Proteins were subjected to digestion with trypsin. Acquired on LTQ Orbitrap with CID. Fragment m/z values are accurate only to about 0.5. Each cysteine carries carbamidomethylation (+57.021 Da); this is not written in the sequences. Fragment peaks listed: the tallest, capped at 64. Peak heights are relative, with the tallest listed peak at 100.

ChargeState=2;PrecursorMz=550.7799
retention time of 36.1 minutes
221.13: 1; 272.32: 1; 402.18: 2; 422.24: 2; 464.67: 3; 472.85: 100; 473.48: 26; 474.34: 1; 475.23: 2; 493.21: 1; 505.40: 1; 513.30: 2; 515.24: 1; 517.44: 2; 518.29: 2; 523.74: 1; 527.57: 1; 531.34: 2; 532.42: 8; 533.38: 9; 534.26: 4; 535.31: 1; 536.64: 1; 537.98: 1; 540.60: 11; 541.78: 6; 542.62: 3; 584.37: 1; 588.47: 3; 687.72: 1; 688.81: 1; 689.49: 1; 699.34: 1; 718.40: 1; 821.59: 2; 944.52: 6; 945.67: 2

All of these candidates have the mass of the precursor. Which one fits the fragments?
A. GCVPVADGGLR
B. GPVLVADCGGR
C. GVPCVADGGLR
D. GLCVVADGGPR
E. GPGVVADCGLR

The peptide is GVPCVADGGLR (C).

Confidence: near certain
Explained peaks: 472.85 is y9++; 944.52 is y9; 588.47 is y6; 517.44 is y5; 945.67 is y9 M+1